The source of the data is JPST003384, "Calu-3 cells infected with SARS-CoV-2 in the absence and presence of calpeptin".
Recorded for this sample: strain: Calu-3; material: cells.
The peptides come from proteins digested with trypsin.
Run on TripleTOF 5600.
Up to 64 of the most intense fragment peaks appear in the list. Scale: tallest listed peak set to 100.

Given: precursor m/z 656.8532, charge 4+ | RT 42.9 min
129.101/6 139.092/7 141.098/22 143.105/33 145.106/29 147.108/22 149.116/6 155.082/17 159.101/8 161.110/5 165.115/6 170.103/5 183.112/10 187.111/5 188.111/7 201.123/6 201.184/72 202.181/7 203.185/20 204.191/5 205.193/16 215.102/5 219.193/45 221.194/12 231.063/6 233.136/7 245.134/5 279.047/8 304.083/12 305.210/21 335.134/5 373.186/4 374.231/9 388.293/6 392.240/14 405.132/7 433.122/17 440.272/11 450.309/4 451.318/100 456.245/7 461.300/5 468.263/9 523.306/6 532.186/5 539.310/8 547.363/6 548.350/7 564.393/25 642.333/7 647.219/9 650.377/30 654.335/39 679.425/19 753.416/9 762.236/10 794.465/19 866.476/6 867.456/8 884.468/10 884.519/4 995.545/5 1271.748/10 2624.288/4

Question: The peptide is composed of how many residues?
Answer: Residues: 15.

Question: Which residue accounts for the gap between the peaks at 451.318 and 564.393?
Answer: The spacing of 113.075 matches leucine or isoleucine (L/I), whose residue mass is 113.084.

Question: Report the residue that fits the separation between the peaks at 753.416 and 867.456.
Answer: The step is 114.040; asparagine (N) has residue mass 114.043 and matches it.

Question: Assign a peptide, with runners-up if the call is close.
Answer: [iTRAQ8plex]-SFDVNK[iTRAQ8plex]PGC[Methylthio]EVDDLK[iTRAQ8plex] 99%

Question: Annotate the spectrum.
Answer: 305.210 is whole tag, 392.240 is b1, 433.122 is int. PGC[Methylthio]E, 451.318 is y1, 532.186 is int. PGC[Methylthio]EV, 539.310 is b2, 564.393 is y2, 650.377 is b6++, 654.335 is b3, 679.425 is y3, 753.416 is b4, 794.465 is y4, 867.456 is b5

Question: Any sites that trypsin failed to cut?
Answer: Zero.

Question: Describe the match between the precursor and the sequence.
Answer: m/z (calc) = 656.8511; error = +3.2 ppm.